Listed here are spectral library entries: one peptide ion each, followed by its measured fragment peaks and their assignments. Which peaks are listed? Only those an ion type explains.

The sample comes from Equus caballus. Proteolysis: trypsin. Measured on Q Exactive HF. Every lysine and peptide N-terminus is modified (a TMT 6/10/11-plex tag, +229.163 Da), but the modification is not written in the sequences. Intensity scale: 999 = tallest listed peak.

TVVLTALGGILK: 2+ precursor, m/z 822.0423
230.170; 999 (cleaved tag)
303.223; 82 (a1)
331.218; 350 (b1)
376.276; 547 (y1)
402.291; 131 (a2)
430.286; 450 (b2)
489.360; 252 (y2)
529.355; 548 (b3)
642.439; 312 (b4)
659.465; 167 (y4)
716.486; 390 (y5)
743.487; 249 (b5)
796.512; 126 (b6-H2O)
814.525; 297 (b6)
829.573; 231 (y6)
900.607; 169 (y7)
927.606; 164 (b7)
984.628; 141 (b8)
1001.654; 235 (y8)
1041.649; 106 (b9)
1114.741; 159 (y9)
1213.809; 127 (y10)
Conf.: secure, 99%